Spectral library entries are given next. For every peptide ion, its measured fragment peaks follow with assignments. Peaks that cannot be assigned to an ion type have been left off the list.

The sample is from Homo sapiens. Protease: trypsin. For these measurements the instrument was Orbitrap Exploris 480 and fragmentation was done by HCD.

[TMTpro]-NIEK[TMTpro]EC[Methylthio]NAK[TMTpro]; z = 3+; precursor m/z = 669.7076
#1 305.2150	100 "whole tag"
#2 419.2581	81 "b1+"
#3 451.3203	80 "y1+"
#4 504.3466	21 "a2+"
#5 522.3577	40 "y2+"
#6 532.3417	32 "b2+"
#7 611.8698	12 "b5++"
#8 633.3903	12 "a3+"
#9 636.4008	20 "y3+"
#10 661.3859	28 "b3+"
#11 785.3999	25 "y4+"
#12 914.4392	25 "y5+"
Est. probability: 0.99

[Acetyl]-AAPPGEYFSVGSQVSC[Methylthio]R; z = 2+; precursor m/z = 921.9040
#1 136.0760	33 "Imm-Y"
#2 155.0819	46 "internal PG"
#3 175.1191	31 "y1+"
#4 284.1248	100 "internal PGE"
#5 381.1780	85 "internal PPGE"
#6 411.1489	26 "y3+"
#7 447.1904	27 "internal PGEY"
#8 544.2410	37 "internal PPGEY"
#9 782.3292	81 "y7+"
#10 881.3950	56 "y8+"
#11 968.4318	84 "y9+"
#12 1115.4968	96 "y10+"
#13 1278.5612	52 "y11+"
#14 1464.6235	68 "y13+"
#15 1561.6813	66 "y14+"
Est. probability: 0.99